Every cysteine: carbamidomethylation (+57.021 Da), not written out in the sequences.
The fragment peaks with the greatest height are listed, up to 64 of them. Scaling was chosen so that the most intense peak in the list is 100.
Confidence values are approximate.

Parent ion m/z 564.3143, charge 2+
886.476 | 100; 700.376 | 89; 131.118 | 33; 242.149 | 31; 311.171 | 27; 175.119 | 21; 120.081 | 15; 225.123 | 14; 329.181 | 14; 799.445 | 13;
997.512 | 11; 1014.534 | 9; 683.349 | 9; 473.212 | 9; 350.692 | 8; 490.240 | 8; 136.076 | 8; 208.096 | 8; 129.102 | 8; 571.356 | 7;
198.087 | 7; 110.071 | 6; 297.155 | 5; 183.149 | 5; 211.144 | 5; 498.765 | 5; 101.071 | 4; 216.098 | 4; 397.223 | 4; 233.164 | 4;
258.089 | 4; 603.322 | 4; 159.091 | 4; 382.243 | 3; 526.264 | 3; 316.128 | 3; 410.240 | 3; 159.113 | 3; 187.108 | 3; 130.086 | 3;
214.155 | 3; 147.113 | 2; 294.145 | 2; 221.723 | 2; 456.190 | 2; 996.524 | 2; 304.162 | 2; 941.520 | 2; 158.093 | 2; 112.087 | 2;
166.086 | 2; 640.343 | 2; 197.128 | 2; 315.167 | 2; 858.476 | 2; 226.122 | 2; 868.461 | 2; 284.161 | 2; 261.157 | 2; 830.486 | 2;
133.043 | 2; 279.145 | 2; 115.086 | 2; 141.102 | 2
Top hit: IQSVPIWER - 99%
Precursor error: +0.5 ppm | Share of listed intensity explained: 78% | Backbone bonds with an ion: 8 of 8 | Source protein: Sulfotransferase 2A1 (SULT2A1, Q06520) | Residues: 66-74 | Protein's organism: Homo sapiens
Peak assignments: 101.071 [Q immonium], 112.087 [R-NH3 immonium], 158.093 [y1-NH3], 159.091 [W immonium], 159.113 [internal SV-CO], 175.119 [y1], 183.149 [internal PI-CO], 187.108 [internal SV], 197.128 [internal VP], 198.087 [internal QS-H2O], 211.144 [internal PI], 214.155 [a2], 216.098 [internal QS], 225.123 [b2-NH3], 242.149 [b2], 284.161 [internal SVP], 297.155 [internal QSV-H2O], 304.162 [y2], 311.171 [b3-H2O], 315.167 [internal QSV], 316.128 [internal WE], 329.181 [b3], 350.692 [y5^2+], 397.223 [internal PIW], 410.240 [b4-H2O], 473.212 [y3-NH3], 490.240 [y3], 498.765 [y8-H2O^2+], 526.264 [internal PIWE], 603.322 [y4], 683.349 [y5-NH3], 700.376 [y5], 799.445 [y6], 868.461 [y7-H2O], 886.476 [y7], 996.524 [y8-H2O], 997.512 [y8-NH3], 1014.534 [y8]

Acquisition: The material is from Homo sapiens. Experimental condition: material: liver tissue; method: LC-MS/MS, Q Exactive HF. Fragmented using HCD.